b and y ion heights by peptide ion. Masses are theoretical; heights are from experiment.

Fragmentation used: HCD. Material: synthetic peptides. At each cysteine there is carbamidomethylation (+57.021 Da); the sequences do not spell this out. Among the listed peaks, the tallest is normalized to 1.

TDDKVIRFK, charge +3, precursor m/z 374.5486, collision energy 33
147.113 / 0.990 "y1+"
217.082 / 0.150 "b2+"
294.181 / 0.120 "y2+"
331.721 / 0.060 "y5++"
395.769 / 0.180 "y6++"
450.282 / 0.260 "y3+"
453.282 / 0.180 "y7++"
510.795 / 0.120 "y8++"
563.366 / 0.910 "y4+"
662.435 / 1.000 "y5+"
790.530 / 0.140 "y6+"
905.557 / 0.060 "y7+"

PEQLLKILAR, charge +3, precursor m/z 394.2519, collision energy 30
175.119 / 0.220 "y1+"
227.103 / 0.220 "b2+"
246.156 / 0.190 "y2+"
355.161 / 0.730 "b3+"
359.240 / 0.830 "y3+"
468.245 / 0.370 "b4+"
472.324 / 1.000 "y4+"
542.348 / 0.170 "y9++"
600.419 / 0.380 "y5+"
713.503 / 0.170 "y6+"
826.587 / 0.120 "y7+"

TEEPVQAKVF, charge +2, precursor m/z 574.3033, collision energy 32
166.086 / 0.240 "y1+"
231.098 / 1.000 "b2+"
265.155 / 0.090 "y2+"
346.211 / 0.030 "y6++"
360.140 / 0.230 "b3+"
393.250 / 0.200 "y3+"
394.737 / 0.300 "y7++"
457.193 / 0.030 "b4+"
459.258 / 0.010 "y8++"
464.287 / 0.190 "y4+"
556.261 / 0.020 "b5+"
592.345 / 0.190 "y5+"
684.320 / 0.030 "b6+"
691.414 / 0.090 "y6+"
755.357 / 0.040 "b7+"
788.466 / 0.510 "y7+"
917.509 / 0.140 "y8+"
982.520 / 0.030 "b9+"

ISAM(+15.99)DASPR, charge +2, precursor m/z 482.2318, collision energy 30
175.119 / 0.040 "y1+"
201.123 / 0.290 "b2+"
272.172 / 0.160 "y2+"
359.204 / 0.250 "y3+"
382.174 / 0.250 "y7++"
419.196 / 0.040 "b4+"
425.690 / 0.150 "y8++"
430.241 / 0.390 "y4+"
534.223 / 0.020 "b5+"
545.268 / 0.800 "y5+"
692.292 / 0.430 "b7+"
763.340 / 0.570 "y7+"
850.372 / 1.000 "y8+"

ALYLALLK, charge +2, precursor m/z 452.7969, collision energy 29
147.113 / 0.120 "y1+"
185.128 / 0.330 "b2+"
260.197 / 0.140 "y2+"
348.192 / 0.300 "b3+"
360.736 / 0.030 "y6++"
373.281 / 0.130 "y3+"
417.278 / 0.020 "y7++"
444.318 / 0.300 "y4+"
461.276 / 0.230 "b4+"
532.313 / 0.020 "b5+"
557.402 / 0.320 "y5+"
720.465 / 1.000 "y6+"
833.549 / 0.070 "y7+"

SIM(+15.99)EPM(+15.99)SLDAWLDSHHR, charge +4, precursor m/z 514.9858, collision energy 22
175.119 / 0.020 "y1+"
201.123 / 0.130 "b2+"
268.638 / 0.030 "y4++"
312.178 / 0.020 "y2+"
348.159 / 0.030 "b3+"
379.513 / 0.020 "y9+++"
382.694 / 0.040 "y6++"
417.207 / 0.040 "y10+++"
446.218 / 0.020 "y11+++"
475.733 / 0.110 "y7++"
477.201 / 0.080 "b4+"
495.230 / 0.020 "y12+++"
511.252 / 0.230 "y8++"
527.581 / 0.170 "y13+++"
536.269 / 0.020 "y4+"
568.765 / 1.000 "y9++"
574.254 / 0.070 "b5+"
619.607 / 0.180 "y15+++"
625.307 / 0.130 "y10++"
651.296 / 0.030 "y5+"
668.823 / 0.360 "y11++"
721.290 / 0.040 "b6+"
742.341 / 0.010 "y12++"
764.380 / 0.020 "y6+"
790.867 / 0.060 "y13++"
808.322 / 0.080 "b7+"

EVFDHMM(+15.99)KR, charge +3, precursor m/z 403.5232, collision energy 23
175.119 / 0.070 "y1+"
229.118 / 0.020 "b2+"
291.149 / 0.020 "y4++"
359.678 / 0.230 "y5++"
376.187 / 0.430 "b3+"
417.191 / 0.360 "y6++"
450.249 / 0.030 "y3+"
490.726 / 1.000 "y7++"
540.260 / 0.040 "y8++"
581.290 / 0.030 "y4+"

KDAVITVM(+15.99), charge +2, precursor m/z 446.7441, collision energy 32
166.053 / 1.000 "y1+"
244.129 / 0.100 "b2+"
265.122 / 0.190 "y2+"
315.166 / 0.040 "b3+"
366.169 / 0.040 "y3+"
414.235 / 0.120 "b4+"
479.253 / 0.020 "y4+"
527.319 / 0.110 "b5+"
628.366 / 0.120 "b6+"
727.435 / 0.060 "b7+"

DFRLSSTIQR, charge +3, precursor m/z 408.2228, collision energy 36
175.119 / 0.520 "y1+"
208.634 / 0.020 "y3++"
210.106 / 0.050 "b3++"
263.103 / 0.060 "b2+"
303.178 / 1.000 "y2+"
416.262 / 0.750 "y3+"
419.204 / 0.510 "b3+"
480.783 / 0.090 "y8++"
517.309 / 0.320 "y4+"
532.288 / 0.120 "b4+"
554.317 / 0.060 "y9++"
604.341 / 0.210 "y5+"
619.320 / 0.120 "b5+"
691.373 / 0.060 "y6+"
706.352 / 0.070 "b6+"
804.457 / 0.010 "y7+"
807.400 / 0.050 "b7+"

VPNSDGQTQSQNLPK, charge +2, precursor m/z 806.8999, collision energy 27
147.113 / 0.020 "y1+"
197.128 / 0.060 "b2+"
244.166 / 0.450 "y2+"
311.171 / 0.040 "b3+"
357.250 / 0.050 "y3+"
398.203 / 0.040 "b4+"
471.293 / 0.050 "y4+"
513.230 / 0.110 "b5+"
570.252 / 0.010 "b6+"
599.351 / 0.030 "y5+"
686.383 / 0.090 "y6+"
698.310 / 0.060 "b7+"
708.839 / 0.050 "y13++"
757.366 / 1.000 "y14++"
799.358 / 0.020 "b8+"
814.442 / 0.070 "y7+"
915.489 / 0.130 "y8+"
927.417 / 0.040 "b9+"
1014.449 / 0.010 "b10+"
1043.548 / 0.030 "y9+"
1100.569 / 0.160 "y10+"
1142.507 / 0.020 "b11+"
1215.596 / 0.080 "y11+"
1256.550 / 0.050 "b12+"
1302.628 / 0.100 "y12+"
1369.634 / 0.130 "b13+"
1416.671 / 0.110 "y13+"

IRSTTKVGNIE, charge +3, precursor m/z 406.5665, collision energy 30
148.060 / 1.000 "y1+"
261.145 / 0.070 "y2+"
270.192 / 0.050 "b2+"
393.745 / 0.090 "b7++"
422.256 / 0.090 "b8++"
458.272 / 0.050 "b4+"
479.277 / 0.540 "b9++"
535.819 / 0.130 "b10++"
559.320 / 0.270 "b5+"
687.415 / 0.190 "b6+"
786.483 / 0.050 "b7+"
843.505 / 0.040 "b8+"
957.548 / 0.080 "b9+"

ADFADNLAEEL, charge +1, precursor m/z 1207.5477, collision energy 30
261.145 / 0.125 "y2+"
334.140 / 1.000 "b3+"
405.177 / 0.250 "b4+"
520.204 / 0.375 "b5+"
634.247 / 0.521 "b6+"
747.331 / 0.917 "b7+"
818.368 / 0.333 "b8+"

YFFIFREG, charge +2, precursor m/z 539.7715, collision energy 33
311.139 / 0.200 "b2+"
361.183 / 0.020 "y3+"
458.207 / 0.030 "b3+"
508.251 / 0.290 "y4+"
621.336 / 0.320 "y5+"
768.404 / 1.000 "y6+"
915.472 / 0.190 "y7+"

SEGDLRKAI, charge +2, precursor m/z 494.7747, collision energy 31
132.102 / 0.080 "y1+"
203.139 / 0.060 "y2+"
217.082 / 0.400 "b2+"
274.103 / 0.050 "b3+"
300.713 / 0.070 "y5++"
331.234 / 0.030 "y3+"
358.227 / 0.020 "y6++"
386.737 / 0.280 "y7++"
389.130 / 0.050 "b4+"
393.709 / 0.020 "b7++"
429.227 / 0.230 "b8++"
451.259 / 0.150 "y8++"
487.335 / 0.120 "y4+"
600.419 / 0.540 "y5+"
658.315 / 0.030 "b6+"
715.446 / 0.100 "y6+"
772.468 / 1.000 "y7+"
786.410 / 0.100 "b7+"
857.448 / 0.060 "b8+"
901.510 / 0.060 "y8+"